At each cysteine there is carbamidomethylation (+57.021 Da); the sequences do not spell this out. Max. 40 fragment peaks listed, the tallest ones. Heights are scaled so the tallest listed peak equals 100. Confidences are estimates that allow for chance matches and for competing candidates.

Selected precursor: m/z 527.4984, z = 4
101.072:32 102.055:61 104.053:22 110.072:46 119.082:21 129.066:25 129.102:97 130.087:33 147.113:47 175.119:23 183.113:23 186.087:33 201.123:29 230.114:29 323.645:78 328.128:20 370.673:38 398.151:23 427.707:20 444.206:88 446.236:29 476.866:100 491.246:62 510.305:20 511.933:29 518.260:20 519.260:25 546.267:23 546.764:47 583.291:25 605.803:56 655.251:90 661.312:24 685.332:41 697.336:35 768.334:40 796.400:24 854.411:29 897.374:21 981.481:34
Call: MEHEQIETQGQVNHNGQK [very strong, 99%]
Modifications: none | Theoretical neutral mass: 2105.9549 Da | Intensity explained: 60% | Bonds covered: 10 of 17 | Protein: ADP-ribosylation factor-like protein 13B (ARL13B, Q3SXY8) | Organism: Homo sapiens | Observed mass: 2105.964 Da
Fragment matches:
  147.113 y1
  446.236 y4
  583.291 y5
  697.336 y6
  796.400 y7
  981.481 y9
  491.246 y9++
  605.803 y11++
  398.151 b3
  655.251 b5
  328.128 b5++
  768.334 b6
  897.374 b7
  129.102 y1-H2O
  130.087 y1-NH3
  546.764 y10-NH3++
  661.312 y12-H2O++
  186.087 int QG
  230.114 int TQ
  101.072 Q immonium
  102.055 E immonium
  104.053 M immonium
  110.072 H immonium

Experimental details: Material from Homo sapiens was analysed. Recorded for this sample: strain: HEK293T; medium: DMEM with 10% fetal calf serum and 2 mM glutamine; method: Q Exactive, HCD, label-free. Digestion was done with trypsin. Fragmentation mode: HCD.